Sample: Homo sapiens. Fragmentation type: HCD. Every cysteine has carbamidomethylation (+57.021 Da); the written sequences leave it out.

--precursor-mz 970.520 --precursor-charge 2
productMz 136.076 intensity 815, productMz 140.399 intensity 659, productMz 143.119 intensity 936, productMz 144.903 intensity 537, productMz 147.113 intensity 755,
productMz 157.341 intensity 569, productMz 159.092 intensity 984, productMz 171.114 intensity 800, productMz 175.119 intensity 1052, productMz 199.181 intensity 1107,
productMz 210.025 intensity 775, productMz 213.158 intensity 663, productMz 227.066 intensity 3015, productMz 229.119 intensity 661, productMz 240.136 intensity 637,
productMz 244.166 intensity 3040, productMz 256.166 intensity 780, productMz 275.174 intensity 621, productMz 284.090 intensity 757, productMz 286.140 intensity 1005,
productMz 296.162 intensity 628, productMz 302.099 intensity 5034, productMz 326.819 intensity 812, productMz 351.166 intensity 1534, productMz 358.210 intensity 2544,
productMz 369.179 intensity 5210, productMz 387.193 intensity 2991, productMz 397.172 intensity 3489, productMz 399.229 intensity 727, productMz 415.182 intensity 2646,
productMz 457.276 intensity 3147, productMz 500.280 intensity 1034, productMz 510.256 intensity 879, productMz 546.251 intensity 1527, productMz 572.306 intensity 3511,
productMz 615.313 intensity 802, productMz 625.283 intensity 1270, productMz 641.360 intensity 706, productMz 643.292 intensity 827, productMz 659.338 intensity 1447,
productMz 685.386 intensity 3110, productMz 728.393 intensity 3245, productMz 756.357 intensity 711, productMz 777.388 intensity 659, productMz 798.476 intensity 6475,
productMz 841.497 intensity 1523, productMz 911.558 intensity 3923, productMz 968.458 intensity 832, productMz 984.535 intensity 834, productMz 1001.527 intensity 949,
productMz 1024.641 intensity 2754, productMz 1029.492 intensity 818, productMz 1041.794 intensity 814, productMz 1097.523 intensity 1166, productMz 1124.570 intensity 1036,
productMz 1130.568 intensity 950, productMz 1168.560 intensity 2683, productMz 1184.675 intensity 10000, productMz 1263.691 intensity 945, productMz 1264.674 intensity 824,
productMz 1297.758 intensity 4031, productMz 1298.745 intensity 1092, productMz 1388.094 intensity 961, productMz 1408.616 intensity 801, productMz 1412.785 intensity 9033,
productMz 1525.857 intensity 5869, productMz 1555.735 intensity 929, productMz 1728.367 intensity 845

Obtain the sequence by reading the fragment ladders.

Taking the precursor at m/z 970.520 with its charge of 2+, we get a neutral mass of 1939.025 Da.

The y-ion series, read from the C-terminus, with a start of 19.018 (water plus a proton):
y1 147.113: +128.095 = K
y2 244.166: +97.053 = P
y3 358.210: +114.044 = N
y4 457.276: +99.066 = V
y5 572.306: +115.030 = D
y6 685.386: +113.080 = L/I
y7 798.476: +113.090 = L/I
y8 911.558: +113.082 = L/I
y9 1024.641: +113.083 = L/I
y10 1184.675: +160.034 = C(+57.02)
y11 1297.758: +113.083 = L/I
y12 1412.785: +115.027 = D
y13 1525.857: +113.072 = L/I
Last y -> MH+ (whole peptide): 414.18 = an unassigned stretch

The b series goes from the N-terminus, and its starting value is a proton (1.007):
b(n) 302.099: +301.092 = a gap (could be D + W, in either order)
b(n) 415.182: +113.083 = L/I
b(n) 643.292: +228.110 = a gap (could be D + L/I, or E + V, or M + P, in either order)
b(n) 1029.492: +386.200 = an unassigned stretch

These singly charged ions give only part of the sequence: [301.092]LLDLCLLLLDVNPK. I and L are not distinguished.

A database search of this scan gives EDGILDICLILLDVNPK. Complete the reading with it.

301.092 = EDG (calculated 301.091)
The whole peptide comes to 1939.034 Da, against 1939.025 measured.

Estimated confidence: 0.99
Ions assigned: int GI-28 = 143.119; y1 = 147.113; int GI = 171.114; b2-18 = 227.066; int LD = 229.119; y2 = 244.166; b3-18 = 284.090; int DGI = 286.140; b3 = 302.099; y3 = 358.210; b4-18 = 397.172; b4 = 415.182; y4 = 457.276; b5-18 = 510.256; y5 = 572.306; b6-18 = 625.283; b6 = 643.292; y6 = 685.386; y7 = 798.476; y8 = 911.558; y9 = 1024.641; b9 = 1029.492; b10-18 = 1124.570; y10 = 1184.675; y11 = 1297.758; y12 = 1412.785; y13 = 1525.857